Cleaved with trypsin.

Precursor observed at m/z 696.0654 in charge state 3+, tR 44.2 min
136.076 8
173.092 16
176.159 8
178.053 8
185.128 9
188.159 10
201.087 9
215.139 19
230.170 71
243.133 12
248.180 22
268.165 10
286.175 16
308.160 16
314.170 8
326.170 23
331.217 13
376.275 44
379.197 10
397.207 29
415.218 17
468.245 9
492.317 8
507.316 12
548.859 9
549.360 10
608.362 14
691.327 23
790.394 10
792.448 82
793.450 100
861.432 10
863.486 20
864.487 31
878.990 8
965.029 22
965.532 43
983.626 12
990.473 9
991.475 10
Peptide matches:
  (+229.16)-TAC(+57.02)EVAEISYK(+229.16)K(+229.16) (prob. 99%)
Calculated monoisotopic mass: 2085.1749 Da | Precursor error: -0.2 ppm | Share of listed intensity explained: 29% | Cleavages seen: 7 of 11 | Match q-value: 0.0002 | Order not shown by the fragments: A2-E4, S9-K11
What each peak is: 376.275 -> y1, 983.626 -> y4, 492.317 -> y4^2+, 548.859 -> y5^2+, 331.217 -> b1, 691.327 -> b4, 790.394 -> b5, 861.432 -> b6, 990.473 -> b7, 136.076 -> Y immonium, 230.170 -> tag ion, 549.360 -> y5^2+ isotope, 991.475 -> b7 isotope